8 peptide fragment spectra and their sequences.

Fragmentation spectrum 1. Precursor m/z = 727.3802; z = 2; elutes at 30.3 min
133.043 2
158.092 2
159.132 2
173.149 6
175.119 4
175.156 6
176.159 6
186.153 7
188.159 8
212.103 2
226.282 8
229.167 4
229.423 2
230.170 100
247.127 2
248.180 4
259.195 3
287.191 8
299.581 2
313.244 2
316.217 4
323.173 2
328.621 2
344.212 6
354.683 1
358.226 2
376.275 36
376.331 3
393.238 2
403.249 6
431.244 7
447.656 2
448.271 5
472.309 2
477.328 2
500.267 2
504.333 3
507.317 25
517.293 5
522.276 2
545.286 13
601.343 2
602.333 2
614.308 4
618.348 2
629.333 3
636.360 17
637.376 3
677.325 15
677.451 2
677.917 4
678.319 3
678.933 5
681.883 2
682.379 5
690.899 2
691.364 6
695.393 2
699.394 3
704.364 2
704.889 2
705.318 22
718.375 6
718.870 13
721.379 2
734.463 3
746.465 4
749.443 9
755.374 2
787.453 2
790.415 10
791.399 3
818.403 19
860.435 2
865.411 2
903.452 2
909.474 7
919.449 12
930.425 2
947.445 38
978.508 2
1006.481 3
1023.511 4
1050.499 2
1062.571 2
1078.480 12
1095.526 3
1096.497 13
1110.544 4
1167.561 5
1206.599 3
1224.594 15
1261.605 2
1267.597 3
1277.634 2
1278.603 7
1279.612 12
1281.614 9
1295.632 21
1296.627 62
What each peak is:
133.043	imm C(cam)
230.170	cleaved tag
259.195	a1
287.191	b1
316.217	a2
344.212	b2
376.275	y1
403.249	a3
431.244	b3
507.317	y2
517.293	a4
545.286	b4
618.348	y3-H2O
636.360	y3
677.325	a5
705.318	b5
718.375	precursor-H2O++
718.870	precursor-NH3++
749.443	y4
818.403	b6
909.474	y5
919.449	a7
930.425	b7-NH3
947.445	b7
1006.481	y6-NH3
1023.511	y6
1078.480	b8
1110.544	y7
1167.561	y8
Sequence: [TMT6plex]-GGSNC[Carbamidomethyl]LEMK[TMT6plex] (confidence 99%)
Modified residues: a TMT 6/10/11-plex tag on the N-terminus, carbamidomethylation on C5 and a TMT 6/10/11-plex tag on K9 | Error: -0.8 ppm | Protein match: 1-phosphatidylinositol 4,5-bisphosphate phosphodiesterase beta-4 (PLCB4, Q15147) | Neutral mass: 1452.746 Da

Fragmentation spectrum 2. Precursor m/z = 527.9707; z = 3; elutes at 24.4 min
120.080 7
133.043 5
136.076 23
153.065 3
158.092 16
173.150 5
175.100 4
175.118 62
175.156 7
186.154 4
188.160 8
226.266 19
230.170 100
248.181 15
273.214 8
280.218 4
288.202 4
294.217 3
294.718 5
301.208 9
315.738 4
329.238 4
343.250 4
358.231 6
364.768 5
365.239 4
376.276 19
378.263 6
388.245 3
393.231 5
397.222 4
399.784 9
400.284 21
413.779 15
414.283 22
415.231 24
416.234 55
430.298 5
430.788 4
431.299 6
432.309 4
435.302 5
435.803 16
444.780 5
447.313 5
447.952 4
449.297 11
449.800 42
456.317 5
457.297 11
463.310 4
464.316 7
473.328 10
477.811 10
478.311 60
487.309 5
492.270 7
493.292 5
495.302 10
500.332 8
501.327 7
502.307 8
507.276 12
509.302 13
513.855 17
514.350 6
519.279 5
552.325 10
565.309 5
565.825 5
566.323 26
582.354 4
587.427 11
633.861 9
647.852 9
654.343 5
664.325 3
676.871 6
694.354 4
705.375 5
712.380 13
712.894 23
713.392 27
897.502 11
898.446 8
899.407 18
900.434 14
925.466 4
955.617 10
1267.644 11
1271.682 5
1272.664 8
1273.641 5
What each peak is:
136.076	imm Y
158.092	y1-NH3
175.118	y1
230.170	cleaved tag
273.214	a1
288.202	y2
301.208	b1
444.780	b4++
509.302	b5++
565.309	y4
566.323	b6++
647.852	b7++
694.354	y5
Sequence: [TMT6plex]-AK[TMT6plex]TEENYIR (confidence 98%)
Modified residues: a TMT 6/10/11-plex tag on the N-terminus and a TMT 6/10/11-plex tag on K2 | Error: -1.6 ppm | Protein match: Ninein (NIN, Q8N4C6) | Neutral mass: 1580.890 Da

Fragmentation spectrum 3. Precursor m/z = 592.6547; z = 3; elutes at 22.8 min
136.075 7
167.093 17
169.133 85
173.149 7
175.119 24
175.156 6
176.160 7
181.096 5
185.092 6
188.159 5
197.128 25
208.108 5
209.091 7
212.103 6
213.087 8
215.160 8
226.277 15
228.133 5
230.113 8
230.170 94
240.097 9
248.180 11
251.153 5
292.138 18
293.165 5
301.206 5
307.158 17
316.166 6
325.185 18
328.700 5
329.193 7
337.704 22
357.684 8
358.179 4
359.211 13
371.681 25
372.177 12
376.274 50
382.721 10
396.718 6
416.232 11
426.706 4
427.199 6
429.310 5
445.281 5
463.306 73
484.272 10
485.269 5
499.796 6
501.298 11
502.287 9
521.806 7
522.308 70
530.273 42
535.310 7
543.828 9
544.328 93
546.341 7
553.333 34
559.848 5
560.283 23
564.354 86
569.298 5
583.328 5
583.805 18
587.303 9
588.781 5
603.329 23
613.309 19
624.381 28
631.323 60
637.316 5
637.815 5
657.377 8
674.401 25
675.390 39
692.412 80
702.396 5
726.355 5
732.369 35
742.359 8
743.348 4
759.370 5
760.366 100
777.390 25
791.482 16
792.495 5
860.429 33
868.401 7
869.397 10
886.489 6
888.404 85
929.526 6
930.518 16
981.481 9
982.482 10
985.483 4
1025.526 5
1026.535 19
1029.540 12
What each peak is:
230.170	cleaved tag
325.185	internal QPV
337.704	y4-H2O++
359.211	b1
376.274	y1
416.232	b2
463.306	y2
499.796	y7-H2O++
530.273	b3
546.341	y3-H2O
564.354	y3
603.329	a4
613.309	b4-H2O
631.323	b4
674.401	y4-H2O
675.390	y4-NH3
692.412	y4
732.369	a5
742.359	b5-H2O
760.366	b5
791.482	y5
985.483	b7
Sequence: [TMT6plex]-EGNTEQPVQTSK[TMT6plex] (confidence 99%)
Modified residues: a TMT 6/10/11-plex tag on the N-terminus and a TMT 6/10/11-plex tag on K12 | Error: -2.5 ppm | Protein match: REST corepressor 3 (RCOR3, Q9P2K3) | Neutral mass: 1774.942 Da

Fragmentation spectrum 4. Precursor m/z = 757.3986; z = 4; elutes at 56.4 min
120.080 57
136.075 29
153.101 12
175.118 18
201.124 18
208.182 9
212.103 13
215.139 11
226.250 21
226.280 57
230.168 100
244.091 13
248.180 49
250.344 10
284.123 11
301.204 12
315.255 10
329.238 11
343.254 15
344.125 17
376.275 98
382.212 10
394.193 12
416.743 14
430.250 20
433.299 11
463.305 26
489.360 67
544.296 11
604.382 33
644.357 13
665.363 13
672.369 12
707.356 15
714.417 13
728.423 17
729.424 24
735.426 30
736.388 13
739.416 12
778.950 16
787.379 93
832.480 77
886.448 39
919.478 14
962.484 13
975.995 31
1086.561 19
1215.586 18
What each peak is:
201.124	internal IS
230.168	cleaved tag
244.091	internal EN
301.204	b1
344.125	internal PMD
376.275	y1
416.743	y5++
430.250	b2
489.360	y2
544.296	b3
604.382	y3
735.426	y4
736.388	y11++
787.379	b5
832.480	y5
886.448	b6
975.995	b16++
1086.561	b8
Sequence: [TMT6plex]-AENQDVISEILNSHGNIMPMDIK[TMT6plex] (confidence 99%)
Modified residues: a TMT 6/10/11-plex tag on the N-terminus and a TMT 6/10/11-plex tag on K23 | Error: +1.1 ppm | Protein match: tRNA (cytosine(34)-C(5))-methyltransferase, mitochondrial (NSUN3, Q9H649) | Neutral mass: 3025.565 Da

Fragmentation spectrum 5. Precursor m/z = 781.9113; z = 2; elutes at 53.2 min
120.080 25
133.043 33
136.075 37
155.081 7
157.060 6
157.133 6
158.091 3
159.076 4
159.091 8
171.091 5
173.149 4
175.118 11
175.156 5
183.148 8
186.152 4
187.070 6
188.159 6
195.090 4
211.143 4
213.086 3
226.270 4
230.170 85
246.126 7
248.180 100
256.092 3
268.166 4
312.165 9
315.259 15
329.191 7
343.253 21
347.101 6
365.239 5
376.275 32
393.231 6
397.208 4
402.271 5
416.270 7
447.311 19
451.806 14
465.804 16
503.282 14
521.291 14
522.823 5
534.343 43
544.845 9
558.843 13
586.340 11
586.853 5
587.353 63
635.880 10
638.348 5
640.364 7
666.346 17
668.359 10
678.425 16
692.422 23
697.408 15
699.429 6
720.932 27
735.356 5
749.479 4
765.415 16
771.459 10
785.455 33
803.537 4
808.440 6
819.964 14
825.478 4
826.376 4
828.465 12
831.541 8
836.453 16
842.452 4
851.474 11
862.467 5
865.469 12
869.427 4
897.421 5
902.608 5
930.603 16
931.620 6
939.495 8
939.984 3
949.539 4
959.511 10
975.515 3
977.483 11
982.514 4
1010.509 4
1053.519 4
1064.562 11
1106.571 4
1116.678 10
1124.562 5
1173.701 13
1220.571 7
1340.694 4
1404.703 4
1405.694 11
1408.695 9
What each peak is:
120.080	imm F
158.091	y1-NH3
175.118	y1
230.170	cleaved tag
312.165	y3-NH3
315.259	a1
329.191	y3
343.253	b1
586.340	b3
699.429	b4
735.356	y6
828.465	b5
959.511	b6
977.483	y8
1106.571	b7
1220.571	y10
Sequence: [TMT6plex]-IQDLEMFQPGR (confidence 90%)
Modified residues: a TMT 6/10/11-plex tag on the N-terminus | Error: -2.9 ppm | Protein match: Interleukin-17 receptor A (IL17RA, Q96F46) | Neutral mass: 1561.808 Da

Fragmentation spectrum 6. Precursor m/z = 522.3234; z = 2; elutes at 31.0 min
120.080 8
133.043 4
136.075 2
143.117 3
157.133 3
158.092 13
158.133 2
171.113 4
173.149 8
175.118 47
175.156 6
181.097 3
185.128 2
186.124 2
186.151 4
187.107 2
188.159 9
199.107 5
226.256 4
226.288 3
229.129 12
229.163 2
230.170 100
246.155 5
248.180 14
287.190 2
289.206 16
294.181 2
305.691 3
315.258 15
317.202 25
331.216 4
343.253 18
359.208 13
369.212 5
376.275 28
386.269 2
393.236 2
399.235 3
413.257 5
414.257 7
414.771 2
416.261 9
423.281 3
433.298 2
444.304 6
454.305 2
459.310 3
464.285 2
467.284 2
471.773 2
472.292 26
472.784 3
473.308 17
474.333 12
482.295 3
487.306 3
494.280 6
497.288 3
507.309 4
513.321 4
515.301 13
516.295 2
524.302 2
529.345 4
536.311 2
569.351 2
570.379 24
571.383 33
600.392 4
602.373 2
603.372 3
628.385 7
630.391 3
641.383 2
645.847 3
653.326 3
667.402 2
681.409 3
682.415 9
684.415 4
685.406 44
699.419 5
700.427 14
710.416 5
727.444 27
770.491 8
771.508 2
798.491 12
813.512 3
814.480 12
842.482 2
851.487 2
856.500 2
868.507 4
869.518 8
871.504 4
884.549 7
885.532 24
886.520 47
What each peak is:
158.092	y1-NH3
175.118	y1
229.129	y2-NH3
230.170	cleaved tag
246.155	y2
289.206	a1
317.202	b1
369.212	internal PTLG
399.235	y4-NH3
414.257	b2
416.261	y4
482.295	internal PTLGI
487.306	a3
497.288	b3-H2O
513.321	precursor-H2O++
515.301	b3
529.345	y5
600.392	a4
628.385	b4
630.391	y6
667.402	b5-H2O
685.406	b5
710.416	y7-NH3
727.444	y7
770.491	a6
798.491	b6
Sequence: [TMT6plex]-SPTLGIAR (confidence 99%)
Modified residues: a TMT 6/10/11-plex tag on the N-terminus | Error: -1.5 ppm | Protein match: Cell division cycle-associated protein 3 (CDCA3, Q99618) | Neutral mass: 1042.632 Da

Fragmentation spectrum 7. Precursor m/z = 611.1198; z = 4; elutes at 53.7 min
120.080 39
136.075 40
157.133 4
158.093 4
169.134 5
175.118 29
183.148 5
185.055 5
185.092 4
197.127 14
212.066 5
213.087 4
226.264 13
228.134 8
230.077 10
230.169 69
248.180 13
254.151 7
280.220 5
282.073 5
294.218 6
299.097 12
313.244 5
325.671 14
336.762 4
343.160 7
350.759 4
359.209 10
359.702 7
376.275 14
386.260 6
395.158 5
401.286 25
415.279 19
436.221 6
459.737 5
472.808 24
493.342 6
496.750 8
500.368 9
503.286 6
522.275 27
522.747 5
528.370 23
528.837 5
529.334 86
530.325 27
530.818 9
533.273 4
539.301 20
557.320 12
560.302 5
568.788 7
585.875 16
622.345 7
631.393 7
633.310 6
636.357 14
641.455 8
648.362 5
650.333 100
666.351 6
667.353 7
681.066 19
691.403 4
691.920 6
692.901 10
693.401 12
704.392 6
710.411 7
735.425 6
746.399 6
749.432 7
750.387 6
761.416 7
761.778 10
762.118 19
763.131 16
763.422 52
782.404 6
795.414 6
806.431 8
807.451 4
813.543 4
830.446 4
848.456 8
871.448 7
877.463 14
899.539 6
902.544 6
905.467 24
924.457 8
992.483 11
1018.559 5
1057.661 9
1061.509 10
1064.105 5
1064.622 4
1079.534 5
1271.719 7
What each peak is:
158.093	y1-NH3
175.118	y1
230.169	cleaved tag
294.218	b1++
350.759	b2++
401.286	y3
415.279	b3++
472.808	y6++
529.334	b5++
530.325	y7++
585.875	b6++
636.357	y9++
681.066	b12+++
691.920	b8++
692.901	y10++
693.401	y10++ iso1
749.432	b9++
1057.661	b5
1271.719	y9
Sequence: [TMT6plex]-K[TMT6plex]LELDIPDDAK[TMT6plex]DLIR (confidence 99%)
Modified residues: a TMT 6/10/11-plex tag on the N-terminus, a TMT 6/10/11-plex tag on K1 and a TMT 6/10/11-plex tag on K11 | Error: -0.4 ppm | Protein match: Disks large-associated protein 5 (DLGAP5, Q15398) | Neutral mass: 2440.450 Da

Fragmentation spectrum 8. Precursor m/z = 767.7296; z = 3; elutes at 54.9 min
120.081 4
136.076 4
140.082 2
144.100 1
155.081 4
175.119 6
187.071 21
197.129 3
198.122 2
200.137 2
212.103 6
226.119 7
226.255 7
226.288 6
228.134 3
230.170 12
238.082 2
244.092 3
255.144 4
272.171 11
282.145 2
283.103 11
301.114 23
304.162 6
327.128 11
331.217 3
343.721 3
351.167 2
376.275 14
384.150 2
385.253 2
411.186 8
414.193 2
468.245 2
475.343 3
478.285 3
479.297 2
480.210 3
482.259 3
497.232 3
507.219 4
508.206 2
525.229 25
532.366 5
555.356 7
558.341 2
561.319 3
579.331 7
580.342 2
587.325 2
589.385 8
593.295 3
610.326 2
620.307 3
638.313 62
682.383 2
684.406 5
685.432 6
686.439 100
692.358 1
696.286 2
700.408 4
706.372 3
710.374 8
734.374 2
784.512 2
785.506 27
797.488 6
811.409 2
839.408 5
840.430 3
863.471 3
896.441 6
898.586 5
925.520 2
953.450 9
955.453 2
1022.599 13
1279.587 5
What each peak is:
120.081	imm F
175.119	y1
230.170	cleaved tag
255.144	y2-NH3
272.171	y2
331.217	b1
385.253	y3
478.285	b2
555.356	y5
561.319	b3-H2O
579.331	b3
682.383	a4
684.406	y6
692.358	b4-H2O
710.374	b4
797.488	y7
839.408	b5
896.441	b6
953.450	b7
1022.599	y9
1279.587	b11
Sequence: [TMT6plex]-TFTMEGGPGGDPQLEGLIPR (confidence 99%)
Modified residues: a TMT 6/10/11-plex tag on the N-terminus | Error: -0.2 ppm | Protein match: Kinesin-like protein KIFC1 (KIFC1, Q9BW19) | Neutral mass: 2300.167 Da

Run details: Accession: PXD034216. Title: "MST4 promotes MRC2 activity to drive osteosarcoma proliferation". Organism(s): Homo sapiens. Conditions of this sample: strain: SaOS-2; material: osteosarcoma cells; tmt mix: MST4 overexpression and empty vector control, three replicates each. The peptides come from proteins digested with trypsin. Mass spectrometer Orbitrap Fusion, fragmentation HCD.